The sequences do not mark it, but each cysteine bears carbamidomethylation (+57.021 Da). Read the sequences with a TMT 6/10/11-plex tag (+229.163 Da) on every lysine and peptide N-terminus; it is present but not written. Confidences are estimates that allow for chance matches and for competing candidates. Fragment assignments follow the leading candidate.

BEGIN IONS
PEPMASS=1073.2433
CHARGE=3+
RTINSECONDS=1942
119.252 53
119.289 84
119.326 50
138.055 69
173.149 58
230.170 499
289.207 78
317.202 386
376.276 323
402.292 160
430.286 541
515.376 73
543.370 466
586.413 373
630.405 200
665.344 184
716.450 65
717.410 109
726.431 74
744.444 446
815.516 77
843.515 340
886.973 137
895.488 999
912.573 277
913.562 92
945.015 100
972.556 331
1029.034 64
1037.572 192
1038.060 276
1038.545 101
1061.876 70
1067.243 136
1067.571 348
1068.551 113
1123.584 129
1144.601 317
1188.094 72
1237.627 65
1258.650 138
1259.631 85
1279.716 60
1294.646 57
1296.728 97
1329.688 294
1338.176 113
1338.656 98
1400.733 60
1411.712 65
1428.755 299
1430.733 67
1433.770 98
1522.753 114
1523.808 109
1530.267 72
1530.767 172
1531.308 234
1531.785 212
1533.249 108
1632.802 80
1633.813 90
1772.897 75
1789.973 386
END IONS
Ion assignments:
* 895.488 = y13 2+
* 430.286 = b2
* 230.170 = whole tag
* 543.370 = b3
* 744.444 = b5
* 317.202 = b1
* 1789.973 = y13
* 586.413 = y3
* 1067.571 = precursor-NH3 3+
* 843.515 = b6
* 972.556 = b7
* 376.276 = y1
* 1144.601 = b9
* 1428.755 = b12
* 1329.688 = b11
* 912.573 = y6
* 630.405 = b4
* 1037.572 = y16 2+
* 402.292 = a2
* 1258.650 = b10
* 886.973 = y13-NH3 2+
* 1067.243 = precursor-H2O 3+
* 1123.584 = y18 2+
* 1338.176 = y22 2+
* 717.410 = y10 2+
* 945.015 = y14 2+
* 289.207 = a1
* 815.516 = y5
* 726.431 = b5-H2O
* 515.376 = a3
* 1188.094 = y19 2+
* 1411.712 = b12-NH3
* 716.450 = a5
* 1237.627 = y20 2+
* 1029.034 = y16-NH3 2+
* 1279.716 = y9-NH3
* 1294.646 = y21 2+
Leading candidate: SLLSNVEGDNAVPMQHNNRPTQPLK - 99%
Modified residues: only the fixed ones | Molecular formula: C132[13C]8H231N39[15N]2O43S | Calculated monoisotopic mass: 3216.7079 Da | Error: +0.0 ppm | Bond coverage: 16 of 24 | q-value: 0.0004 | Protein match: Carbonic anhydrase 1 (CA1, P00915) | Species: Homo sapiens | Neutral mass: 3216.708 Da

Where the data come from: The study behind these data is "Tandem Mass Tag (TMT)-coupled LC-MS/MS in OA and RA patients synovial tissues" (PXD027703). Organism(s): Homo sapiens. Synovial tissue lysed in SDT buffer (SDS, Tris, DTT), trypsin digestion, TMT labelling, high pH reversed-phase fractionation into fractions, LC-MS/MS on Q Exactive. The sample: run type: fraction series; material: synovial tissue; mixed groups: rheumatoid arthritis pools and osteoarthritis pools; extract: high pH reversed-phase peptide fraction. The protease here was trypsin. Mass spectrometer Q Exactive, fragmentation HCD.